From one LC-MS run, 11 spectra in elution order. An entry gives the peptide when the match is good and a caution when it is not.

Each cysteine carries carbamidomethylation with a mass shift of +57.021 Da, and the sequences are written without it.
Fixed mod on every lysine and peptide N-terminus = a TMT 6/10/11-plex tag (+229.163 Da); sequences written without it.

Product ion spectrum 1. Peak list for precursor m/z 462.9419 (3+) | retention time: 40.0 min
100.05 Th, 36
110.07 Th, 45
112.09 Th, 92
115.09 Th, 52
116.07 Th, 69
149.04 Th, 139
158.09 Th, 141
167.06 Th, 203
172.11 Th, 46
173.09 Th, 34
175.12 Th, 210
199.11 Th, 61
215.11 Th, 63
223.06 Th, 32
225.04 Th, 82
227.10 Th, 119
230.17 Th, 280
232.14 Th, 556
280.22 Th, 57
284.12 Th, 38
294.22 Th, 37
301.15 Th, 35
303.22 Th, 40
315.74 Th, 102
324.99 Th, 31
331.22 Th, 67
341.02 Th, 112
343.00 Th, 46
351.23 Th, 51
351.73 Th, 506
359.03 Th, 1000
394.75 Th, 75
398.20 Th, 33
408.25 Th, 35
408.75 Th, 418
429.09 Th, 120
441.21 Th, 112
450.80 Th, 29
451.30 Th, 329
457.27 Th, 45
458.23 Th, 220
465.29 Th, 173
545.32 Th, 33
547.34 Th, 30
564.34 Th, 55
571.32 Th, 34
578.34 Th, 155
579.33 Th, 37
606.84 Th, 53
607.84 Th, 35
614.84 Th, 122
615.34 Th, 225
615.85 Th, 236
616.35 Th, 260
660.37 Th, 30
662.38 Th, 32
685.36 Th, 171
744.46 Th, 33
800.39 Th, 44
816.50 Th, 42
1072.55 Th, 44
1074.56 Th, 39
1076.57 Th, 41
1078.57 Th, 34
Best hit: KDNIPEGR
Assignment confidence: confident
Bond coverage: 6 of 7 | Protein: Complement C3 (C3, Q2UVX4)
What each peak is:
- y2, 232.14
- b2++, 351.73
- b3++, 408.75
- intact tag, 230.17
- y4, 458.23
- y1, 175.12
- b4++, 465.29
- y6, 685.36
- b6++, 578.34
- y1-NH3, 158.09
- y4-NH3, 441.21
- imm R-NH3, 112.09
- y2-NH3, 215.11
- parent-NH3+++, 457.27
- y7, 800.39
- b3, 816.50
- int. PEG, 284.12
- b1++, 294.22
- y5, 571.32

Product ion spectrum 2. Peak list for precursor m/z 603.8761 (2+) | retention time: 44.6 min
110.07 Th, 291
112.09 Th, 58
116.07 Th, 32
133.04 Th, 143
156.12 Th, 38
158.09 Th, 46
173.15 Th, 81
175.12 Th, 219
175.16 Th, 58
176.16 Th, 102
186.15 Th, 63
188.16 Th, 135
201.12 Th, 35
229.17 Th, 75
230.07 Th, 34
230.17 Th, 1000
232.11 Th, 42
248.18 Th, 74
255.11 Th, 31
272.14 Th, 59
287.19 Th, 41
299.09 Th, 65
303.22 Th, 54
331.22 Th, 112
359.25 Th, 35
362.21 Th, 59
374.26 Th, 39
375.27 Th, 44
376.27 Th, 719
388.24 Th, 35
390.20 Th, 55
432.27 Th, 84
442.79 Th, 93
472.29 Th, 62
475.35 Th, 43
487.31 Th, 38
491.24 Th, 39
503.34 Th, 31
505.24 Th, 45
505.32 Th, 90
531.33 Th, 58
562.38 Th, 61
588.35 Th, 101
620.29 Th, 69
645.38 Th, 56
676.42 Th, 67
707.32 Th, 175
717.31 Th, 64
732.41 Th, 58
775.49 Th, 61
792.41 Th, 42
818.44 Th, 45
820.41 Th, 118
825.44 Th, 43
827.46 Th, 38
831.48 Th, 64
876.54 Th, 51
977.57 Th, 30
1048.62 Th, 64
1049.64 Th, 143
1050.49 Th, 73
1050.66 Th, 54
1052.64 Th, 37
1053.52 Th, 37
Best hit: TTVNSVK
Assignment confidence: confident
Bond coverage: 6 of 6 | Protein: Glutathione peroxidase 3 (GPX3, P37141)
What each peak is:
- intact tag, 230.17
- y1, 376.27
- b1, 331.22
- b2, 432.27
- y4, 676.42
- b6, 831.48
- y3, 562.38
- y5, 775.49
- b3, 531.33
- b5, 732.41
- b4, 645.38
- a1, 303.22
- y6, 876.54
- y2, 475.35
- y1-NH3, 359.25
- y5++, 388.24
- a3, 503.34

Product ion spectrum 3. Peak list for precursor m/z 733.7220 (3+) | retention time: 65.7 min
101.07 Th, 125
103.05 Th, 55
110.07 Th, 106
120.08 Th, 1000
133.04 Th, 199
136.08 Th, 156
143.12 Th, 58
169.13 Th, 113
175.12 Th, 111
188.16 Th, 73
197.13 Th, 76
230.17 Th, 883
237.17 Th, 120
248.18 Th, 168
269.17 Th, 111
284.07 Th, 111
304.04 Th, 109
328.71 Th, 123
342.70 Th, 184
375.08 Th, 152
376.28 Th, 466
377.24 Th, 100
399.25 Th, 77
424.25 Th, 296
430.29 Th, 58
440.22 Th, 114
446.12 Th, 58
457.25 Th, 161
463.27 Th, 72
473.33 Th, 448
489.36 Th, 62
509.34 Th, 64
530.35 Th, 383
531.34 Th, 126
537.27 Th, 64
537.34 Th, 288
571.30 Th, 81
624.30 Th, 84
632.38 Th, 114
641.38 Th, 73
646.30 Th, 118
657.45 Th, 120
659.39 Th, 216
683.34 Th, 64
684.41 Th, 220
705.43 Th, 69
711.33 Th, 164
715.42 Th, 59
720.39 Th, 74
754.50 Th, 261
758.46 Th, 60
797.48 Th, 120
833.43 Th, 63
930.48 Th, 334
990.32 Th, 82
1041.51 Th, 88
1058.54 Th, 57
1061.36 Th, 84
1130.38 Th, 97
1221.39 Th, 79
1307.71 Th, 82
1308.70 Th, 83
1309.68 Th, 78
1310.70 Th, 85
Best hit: GHLFLQTDQPVYNPGQR
Assignment confidence: confident
Bond coverage: 11 of 16
What each peak is:
- imm F, 120.08
- intact tag, 230.17
- y8, 930.48
- b2, 424.25
- b3, 537.34
- b4, 684.41
- b4++, 342.70
- y4, 457.25
- imm Y, 136.08
- imm Q, 101.07
- b5, 797.48
- y4-NH3, 440.22
- b3++, 269.17
- y1, 175.12
- imm H, 110.07
- y9-NH3, 1041.51
- y5, 571.30
- b5++, 399.25
- b6++, 463.27
- a3, 509.34
- y7, 833.43
- y9, 1058.54
Likely also present: FCSSPPALK/2 at m/z 732.92, with y1 376.28, y2 489.36, b2 537.27, b3 624.30, y4 657.45, b4 711.33, y5 754.50

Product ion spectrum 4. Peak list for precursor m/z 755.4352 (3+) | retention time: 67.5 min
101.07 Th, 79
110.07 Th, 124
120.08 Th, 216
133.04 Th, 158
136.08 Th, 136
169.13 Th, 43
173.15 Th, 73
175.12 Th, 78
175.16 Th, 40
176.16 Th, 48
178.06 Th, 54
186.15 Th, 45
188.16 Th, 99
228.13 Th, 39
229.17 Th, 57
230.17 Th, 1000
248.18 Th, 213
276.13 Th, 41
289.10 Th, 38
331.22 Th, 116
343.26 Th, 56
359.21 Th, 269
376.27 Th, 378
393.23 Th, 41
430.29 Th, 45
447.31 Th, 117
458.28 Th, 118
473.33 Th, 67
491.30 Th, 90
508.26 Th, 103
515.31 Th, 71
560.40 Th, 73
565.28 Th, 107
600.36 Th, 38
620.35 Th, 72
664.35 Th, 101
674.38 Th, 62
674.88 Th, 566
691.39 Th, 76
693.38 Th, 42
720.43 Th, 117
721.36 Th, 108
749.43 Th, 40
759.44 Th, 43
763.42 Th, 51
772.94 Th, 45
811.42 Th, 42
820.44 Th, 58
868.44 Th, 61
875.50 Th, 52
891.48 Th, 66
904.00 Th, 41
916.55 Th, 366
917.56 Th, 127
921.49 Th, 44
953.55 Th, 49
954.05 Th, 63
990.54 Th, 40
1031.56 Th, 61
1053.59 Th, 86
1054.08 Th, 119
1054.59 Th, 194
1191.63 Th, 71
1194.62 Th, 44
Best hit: EVGPTYKDPVCLAK
Assignment confidence: confident
Bond coverage: 9 of 13 | Protein: ferroxidase (CP, A0A3Q1NJB1)
What each peak is:
- intact tag, 230.17
- b8++, 674.88
- y1, 376.27
- y6, 916.55
- b1, 359.21
- imm C(cam), 133.04
- imm Y, 136.08
- b2, 458.28
- y2, 447.31
- y4, 720.43
- a1, 331.22
- y3, 560.40
- b3, 515.31
- y13++ iso1, 954.05
- y7, 1031.56
- y11++, 875.50
- y13++, 953.55
- a2, 430.29
- b10++, 772.94
- y12++, 904.00
- parent-H2O+++, 749.43

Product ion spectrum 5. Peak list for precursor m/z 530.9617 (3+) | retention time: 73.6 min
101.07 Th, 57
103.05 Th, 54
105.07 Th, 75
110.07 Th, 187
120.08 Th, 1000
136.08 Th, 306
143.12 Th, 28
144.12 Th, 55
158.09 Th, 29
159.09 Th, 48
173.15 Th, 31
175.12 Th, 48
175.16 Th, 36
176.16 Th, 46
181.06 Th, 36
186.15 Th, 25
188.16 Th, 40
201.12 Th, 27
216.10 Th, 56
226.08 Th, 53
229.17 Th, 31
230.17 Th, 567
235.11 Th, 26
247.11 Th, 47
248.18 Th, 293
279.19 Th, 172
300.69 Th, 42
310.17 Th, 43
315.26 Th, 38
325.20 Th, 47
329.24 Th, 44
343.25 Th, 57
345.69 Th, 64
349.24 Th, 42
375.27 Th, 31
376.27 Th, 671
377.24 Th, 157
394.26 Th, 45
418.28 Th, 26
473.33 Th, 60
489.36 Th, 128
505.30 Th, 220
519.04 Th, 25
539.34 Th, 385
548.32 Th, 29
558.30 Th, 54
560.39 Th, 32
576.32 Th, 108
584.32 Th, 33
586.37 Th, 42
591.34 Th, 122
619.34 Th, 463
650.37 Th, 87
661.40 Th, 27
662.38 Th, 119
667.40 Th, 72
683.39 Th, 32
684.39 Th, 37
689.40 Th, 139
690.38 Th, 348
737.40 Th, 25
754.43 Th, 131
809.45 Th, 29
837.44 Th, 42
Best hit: FQNAFSQYK
Assignment confidence: confident
Bond coverage: 8 of 8
What each peak is:
- imm F, 120.08
- y1, 376.27
- intact tag, 230.17
- b3, 619.34
- y2, 539.34
- b4, 690.38
- imm Y, 136.08
- b2, 505.30
- b1, 377.24
- y4, 754.43
- a3, 591.34
- a4, 662.38
- y3-NH3, 650.37
- y3, 667.40
- imm Q, 101.07
- int. SQ, 216.10
- b5, 837.44
- a1, 349.24
- a5, 809.45
- int. FS, 235.11
- y4-NH3, 737.40

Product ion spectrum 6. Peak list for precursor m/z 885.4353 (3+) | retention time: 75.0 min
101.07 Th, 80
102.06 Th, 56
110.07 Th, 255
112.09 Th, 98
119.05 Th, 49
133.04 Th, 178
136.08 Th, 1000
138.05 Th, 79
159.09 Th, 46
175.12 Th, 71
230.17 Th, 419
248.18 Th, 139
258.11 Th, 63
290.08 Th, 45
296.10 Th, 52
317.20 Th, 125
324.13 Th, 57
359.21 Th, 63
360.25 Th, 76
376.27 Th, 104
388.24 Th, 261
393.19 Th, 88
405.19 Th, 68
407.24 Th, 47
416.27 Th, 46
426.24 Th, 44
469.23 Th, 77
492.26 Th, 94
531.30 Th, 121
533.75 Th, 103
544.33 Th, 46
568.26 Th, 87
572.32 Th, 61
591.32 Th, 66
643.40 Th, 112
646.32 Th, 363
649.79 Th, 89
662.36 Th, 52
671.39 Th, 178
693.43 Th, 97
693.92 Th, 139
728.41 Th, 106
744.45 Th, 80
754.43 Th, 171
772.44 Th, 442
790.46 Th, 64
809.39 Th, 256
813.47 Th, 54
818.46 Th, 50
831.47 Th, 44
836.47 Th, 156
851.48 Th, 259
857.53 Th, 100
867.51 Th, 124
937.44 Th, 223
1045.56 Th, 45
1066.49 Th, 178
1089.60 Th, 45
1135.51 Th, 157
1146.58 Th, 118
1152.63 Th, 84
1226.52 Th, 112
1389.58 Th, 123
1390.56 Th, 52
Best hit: SVDNYQECYLAM(+15.99)VPSHAVVAR
Assignment confidence: leaning
Next best: SVDNYEQCYLAM(+15.99)VPSHAVVAR (doubtful)
The peaks leave doubt about the order of one residue pair.
What each peak is, taking the likeliest candidate:
- imm Y, 136.08
- intact tag, 230.17
- imm H, 110.07
- imm C(cam), 133.04
- y8, 836.47
- b1, 317.20
- b3, 531.30
- imm R-NH3, 112.09
- int. PSHAV, 492.26
- int. PSHA, 393.19
- imm Q, 101.07
- y1, 175.12
- int. PSHAVV, 591.32
- imm E, 102.06
- y8-H2O, 818.46
- int. HAVV, 407.24
- b2, 416.27

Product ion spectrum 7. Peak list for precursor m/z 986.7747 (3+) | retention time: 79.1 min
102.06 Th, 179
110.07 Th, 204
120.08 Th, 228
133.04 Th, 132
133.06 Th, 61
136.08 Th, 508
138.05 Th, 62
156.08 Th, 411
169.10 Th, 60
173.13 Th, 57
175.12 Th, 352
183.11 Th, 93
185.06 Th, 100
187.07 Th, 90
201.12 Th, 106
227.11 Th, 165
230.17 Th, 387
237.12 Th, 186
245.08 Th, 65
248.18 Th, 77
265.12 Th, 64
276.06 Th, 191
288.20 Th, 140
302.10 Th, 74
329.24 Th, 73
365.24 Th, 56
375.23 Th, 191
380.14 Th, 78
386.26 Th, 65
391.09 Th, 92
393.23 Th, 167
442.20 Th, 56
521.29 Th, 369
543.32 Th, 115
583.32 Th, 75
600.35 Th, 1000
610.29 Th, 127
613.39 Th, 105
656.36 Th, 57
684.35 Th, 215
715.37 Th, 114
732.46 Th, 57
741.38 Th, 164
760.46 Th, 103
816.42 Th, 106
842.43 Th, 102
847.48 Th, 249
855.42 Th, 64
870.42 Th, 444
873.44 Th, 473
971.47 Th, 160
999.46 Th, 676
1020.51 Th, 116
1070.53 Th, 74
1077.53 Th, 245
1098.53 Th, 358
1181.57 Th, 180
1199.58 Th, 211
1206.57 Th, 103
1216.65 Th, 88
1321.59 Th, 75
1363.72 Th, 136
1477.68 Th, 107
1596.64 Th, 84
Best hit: YQYGEEVTYDCDEGFGTDGPASIR
Assignment confidence: leaning
Next best: YQYGEEVTYNCDEGFGTDGPASIR at M+1 (doubtful)
More than one sequence is compatible with the scan.
What each peak is, taking the likeliest candidate:
- y6, 600.35
- b6, 999.46
- imm Y, 136.08
- y9, 873.44
- b5, 870.42
- intact tag, 230.17
- b2, 521.29
- b7, 1098.53
- y1, 175.12
- y11, 1077.53
- imm F, 120.08
- b3, 684.35
- b8, 1199.58
- int. DC, 276.06
- y3, 375.23
- int. TY-CO, 237.12
- b8-H2O, 1181.57
- imm E, 102.06
- b1, 393.23
- b4, 741.38
- a6, 971.47
- y2, 288.20
- imm C(cam), 133.04
- y10, 1020.51
- y5, 543.32
- y7, 715.37
- y8, 816.42
- int. VT, 201.12
- y12, 1206.57
- a5, 842.43
- int. VT-H2O, 183.11
- int. DCD, 391.09
- int. GE, 187.07
- y15, 1596.64
- int. TYD, 380.14
- y6-NH3, 583.32
- y13, 1321.59
- int. DEG, 302.10
- a7, 1070.53
- int. DE, 245.08
- int. TY, 265.12
- int. PA, 169.10
- int. VT-CO, 173.13
- a3, 656.36
- a1, 365.24

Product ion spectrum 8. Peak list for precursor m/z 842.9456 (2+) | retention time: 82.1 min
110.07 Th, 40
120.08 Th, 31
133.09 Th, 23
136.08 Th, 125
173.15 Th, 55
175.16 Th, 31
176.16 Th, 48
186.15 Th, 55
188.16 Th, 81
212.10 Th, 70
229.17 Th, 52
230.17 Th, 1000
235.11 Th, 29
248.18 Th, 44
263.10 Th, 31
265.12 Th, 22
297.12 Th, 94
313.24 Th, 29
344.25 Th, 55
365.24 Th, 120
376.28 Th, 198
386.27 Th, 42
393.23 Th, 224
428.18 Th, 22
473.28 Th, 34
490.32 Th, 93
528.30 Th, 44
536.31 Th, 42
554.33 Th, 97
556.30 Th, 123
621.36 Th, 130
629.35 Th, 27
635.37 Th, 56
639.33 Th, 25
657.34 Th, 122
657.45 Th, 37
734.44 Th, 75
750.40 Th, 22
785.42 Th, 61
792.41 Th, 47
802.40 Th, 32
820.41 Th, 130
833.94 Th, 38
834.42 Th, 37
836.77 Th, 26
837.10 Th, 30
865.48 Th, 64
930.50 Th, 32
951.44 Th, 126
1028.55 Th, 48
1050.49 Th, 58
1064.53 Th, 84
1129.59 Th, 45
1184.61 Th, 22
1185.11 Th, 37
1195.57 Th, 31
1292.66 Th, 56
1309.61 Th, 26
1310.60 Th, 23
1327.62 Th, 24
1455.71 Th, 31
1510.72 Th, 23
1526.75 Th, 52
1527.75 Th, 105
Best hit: YYTYMIMNK
Assignment confidence: confident
Bond coverage: 8 of 8 | Protein: Complement C3 (C3, Q2UVX4)
What each peak is:
- intact tag, 230.17
- b1, 393.23
- y1, 376.28
- y3, 621.36
- b4, 820.41
- b5, 951.44
- imm Y, 136.08
- b2, 556.30
- b3, 657.34
- a1, 365.24
- y2, 490.32
- b6, 1064.53
- y4, 734.44
- y5, 865.48
- y8, 1292.66
- y6, 1028.55
- a4, 792.41
- y7, 1129.59
- a2, 528.30
- parent-H2O++, 833.94
- parent-NH3++, 834.42
- b4-H2O, 802.40
- b7, 1195.57
- a3, 629.35
- b8, 1309.61
- b3-H2O, 639.33
- int. YT, 265.12
- int. YTY, 428.18

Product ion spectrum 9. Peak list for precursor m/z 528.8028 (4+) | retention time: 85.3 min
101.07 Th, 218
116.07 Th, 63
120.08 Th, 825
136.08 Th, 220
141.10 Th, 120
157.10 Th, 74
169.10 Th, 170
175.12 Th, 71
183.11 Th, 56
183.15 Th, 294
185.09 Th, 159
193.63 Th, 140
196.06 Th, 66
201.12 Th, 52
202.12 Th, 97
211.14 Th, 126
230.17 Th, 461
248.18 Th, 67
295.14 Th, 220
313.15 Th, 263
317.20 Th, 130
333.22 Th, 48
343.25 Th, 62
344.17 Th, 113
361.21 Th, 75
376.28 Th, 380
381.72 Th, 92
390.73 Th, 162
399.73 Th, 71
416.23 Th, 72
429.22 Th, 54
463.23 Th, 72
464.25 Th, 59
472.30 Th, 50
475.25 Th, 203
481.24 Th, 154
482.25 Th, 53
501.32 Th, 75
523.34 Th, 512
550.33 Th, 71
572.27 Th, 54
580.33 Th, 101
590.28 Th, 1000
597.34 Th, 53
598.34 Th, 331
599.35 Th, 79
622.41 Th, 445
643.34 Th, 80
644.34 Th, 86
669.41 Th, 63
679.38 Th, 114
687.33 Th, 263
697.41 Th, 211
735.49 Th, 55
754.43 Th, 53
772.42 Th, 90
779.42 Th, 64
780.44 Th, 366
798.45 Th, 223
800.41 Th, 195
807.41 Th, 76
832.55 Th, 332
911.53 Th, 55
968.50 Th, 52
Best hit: MNDPLPAPSQPIVFK
Assignment confidence: confident
Bond coverage: 11 of 14
What each peak is:
- b3, 590.28
- imm F, 120.08
- y2, 523.34
- intact tag, 230.17
- y3, 622.41
- y1, 376.28
- y5, 832.55
- int. PL-CO, 183.15
- int. PSQ, 313.15
- b4, 687.33
- int. PSQ-H2O, 295.14
- imm Q, 101.07
- b2, 475.25
- b5, 800.41
- int. PA, 169.10
- int. PS, 185.09
- int. PAPSQ, 481.24
- int. PL, 211.14
- int. PA-CO, 141.10
- a5, 772.42
- b1, 361.21
- int. PS-CO, 157.10
- y4, 735.49
- b3-H2O, 572.27
- b7, 968.50
- y6-NH3++, 472.30
- a1, 333.22

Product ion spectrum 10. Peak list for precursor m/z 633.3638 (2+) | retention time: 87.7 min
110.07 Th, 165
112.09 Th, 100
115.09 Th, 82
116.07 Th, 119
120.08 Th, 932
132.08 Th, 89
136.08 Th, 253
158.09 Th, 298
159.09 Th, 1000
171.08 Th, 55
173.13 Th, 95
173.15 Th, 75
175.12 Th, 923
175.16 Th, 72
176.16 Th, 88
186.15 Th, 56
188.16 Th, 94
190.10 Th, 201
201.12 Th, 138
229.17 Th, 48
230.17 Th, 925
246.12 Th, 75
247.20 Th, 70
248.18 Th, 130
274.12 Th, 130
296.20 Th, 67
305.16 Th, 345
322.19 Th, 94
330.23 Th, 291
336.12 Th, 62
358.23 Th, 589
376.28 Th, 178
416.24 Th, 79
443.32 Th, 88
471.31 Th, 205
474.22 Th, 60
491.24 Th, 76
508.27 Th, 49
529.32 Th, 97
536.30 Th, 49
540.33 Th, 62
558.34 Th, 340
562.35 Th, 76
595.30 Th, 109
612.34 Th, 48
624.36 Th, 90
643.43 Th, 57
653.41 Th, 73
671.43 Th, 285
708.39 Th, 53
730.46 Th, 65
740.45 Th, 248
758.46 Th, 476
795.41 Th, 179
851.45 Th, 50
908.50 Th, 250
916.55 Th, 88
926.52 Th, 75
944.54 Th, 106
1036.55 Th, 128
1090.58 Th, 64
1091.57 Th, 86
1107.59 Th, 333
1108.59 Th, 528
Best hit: QISLSWFR
Assignment confidence: confident
Bond coverage: 7 of 7
What each peak is:
- imm W, 159.09
- imm F, 120.08
- intact tag, 230.17
- y1, 175.12
- b1, 358.23
- b5, 758.46
- y2-NH3, 305.16
- b3, 558.34
- y1-NH3, 158.09
- a1, 330.23
- b4, 671.43
- y7, 908.50
- b5-H2O, 740.45
- b2, 471.31
- y6, 795.41
- int. IS, 201.12
- int. SW, 274.12
- y4, 595.30
- b6, 944.54
- imm R-NH3, 112.09
- int. IS-CO, 173.13
- y2, 322.19
- parent-H2O++, 624.36
- a6, 916.55
- a2, 443.32
- y3-NH3, 491.24
- b6-H2O, 926.52
- int. SW-CO, 246.12
- b4-H2O, 653.41
- a5, 730.46
- b3-H2O, 540.33
- a4, 643.43
- y5, 708.39
- y3, 508.27

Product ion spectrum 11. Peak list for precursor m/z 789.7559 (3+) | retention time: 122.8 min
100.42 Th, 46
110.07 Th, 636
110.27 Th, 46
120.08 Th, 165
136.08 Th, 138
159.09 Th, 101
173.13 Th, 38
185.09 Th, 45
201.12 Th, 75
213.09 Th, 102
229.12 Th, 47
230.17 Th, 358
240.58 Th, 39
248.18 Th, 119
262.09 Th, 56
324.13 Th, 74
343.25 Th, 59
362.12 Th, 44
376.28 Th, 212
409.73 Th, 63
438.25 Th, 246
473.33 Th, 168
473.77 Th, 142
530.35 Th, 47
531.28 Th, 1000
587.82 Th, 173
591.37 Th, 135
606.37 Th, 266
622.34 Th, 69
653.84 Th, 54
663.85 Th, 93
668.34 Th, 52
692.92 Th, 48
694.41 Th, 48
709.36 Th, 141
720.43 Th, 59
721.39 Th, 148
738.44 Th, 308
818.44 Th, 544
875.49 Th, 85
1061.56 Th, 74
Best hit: LFTFHADICTLPDTEK at M+1
Assignment confidence: fairly confident
Bond coverage: 11 of 15
What each peak is:
- b7++, 531.28
- imm H, 110.07
- y5, 818.44
- intact tag, 230.17
- b4, 738.44
- y3, 606.37
- b5++, 438.25
- y1, 376.28
- b8++, 587.82
- imm F, 120.08
- y4, 721.39
- b6++, 473.77
- b10-H2O++, 709.36
- b3, 591.37
- int. PD, 213.09
- b5, 875.49
- int. DI-CO, 201.12
- int. HAD, 324.13
- b7, 1061.56
- y5++, 409.73
- b1, 343.25
- b4-H2O, 720.43
- int. CT, 262.09
- int. DI, 229.12
- int. PD-CO, 185.09

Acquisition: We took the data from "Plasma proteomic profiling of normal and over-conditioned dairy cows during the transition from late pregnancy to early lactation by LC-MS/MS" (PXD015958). Sampled organism(s): Bos taurus. The study asks how the plasma proteome of dairy cows changes during the transition from late pregnancy to early lactation, and whether it differs between over-conditioned (high body condition score) and normal cows. Plasma from 5 cows per group at days -49, +7 and +21 relative to calving was measured by TMT 10plex quantitative proteomics, with a pooled internal standard in each plex. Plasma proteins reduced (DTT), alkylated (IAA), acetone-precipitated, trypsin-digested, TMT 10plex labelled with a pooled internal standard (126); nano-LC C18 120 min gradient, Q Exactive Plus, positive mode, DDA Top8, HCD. Experimental condition: strain: Holstein; material: blood plasma. The digesting enzyme was trypsin. The instrument used was Q Exactive Plus.